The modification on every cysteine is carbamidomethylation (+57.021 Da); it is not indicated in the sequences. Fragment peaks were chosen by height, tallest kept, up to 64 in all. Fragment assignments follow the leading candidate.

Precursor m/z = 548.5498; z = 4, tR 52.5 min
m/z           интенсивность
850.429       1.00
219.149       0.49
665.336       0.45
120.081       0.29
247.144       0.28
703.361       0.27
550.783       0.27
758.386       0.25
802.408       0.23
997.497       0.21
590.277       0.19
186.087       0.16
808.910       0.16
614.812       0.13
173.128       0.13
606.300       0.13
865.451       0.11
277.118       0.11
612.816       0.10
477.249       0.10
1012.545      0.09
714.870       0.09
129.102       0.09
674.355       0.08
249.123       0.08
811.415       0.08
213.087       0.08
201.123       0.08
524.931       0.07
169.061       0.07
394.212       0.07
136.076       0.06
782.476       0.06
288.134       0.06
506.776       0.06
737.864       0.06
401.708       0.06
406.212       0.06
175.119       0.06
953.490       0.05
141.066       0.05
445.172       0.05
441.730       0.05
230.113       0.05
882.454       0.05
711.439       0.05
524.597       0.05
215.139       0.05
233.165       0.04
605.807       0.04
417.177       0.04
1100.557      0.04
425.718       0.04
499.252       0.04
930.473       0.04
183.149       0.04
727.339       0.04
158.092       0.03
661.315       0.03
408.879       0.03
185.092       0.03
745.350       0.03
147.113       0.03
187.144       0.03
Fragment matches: y1-H2O 129.102; y1 147.113; a2 173.128; b2 201.123; y6^2 401.708; y10^3 408.879; y8^2 506.776; y10^2 612.816; b7 711.439; b8 782.476; y6 802.408; y8 1012.545
Leading candidate: SLLKPTAANAPDPLPEDWKK - fairly confident
Mods: none; Calculated monoisotopic mass: 2190.1685 Da; Precursor mass error: +0.7 ppm; Stretches of unproven order: S1-L2, L3-A7, N9-A10, P11-D12, P13-L14, P15-K19

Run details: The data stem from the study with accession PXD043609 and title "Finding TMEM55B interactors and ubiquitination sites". Species: Homo sapiens. Recorded for this sample: strain: U2OS; material: cells; genotype: overexpression of TMEM55B-GFP; extract: GFP immunoprecipitation, gel bands. Proteins were cut into peptides with trypsin. The measurements used Orbitrap Fusion Lumos as the mass spectrometer and HCD for fragmentation.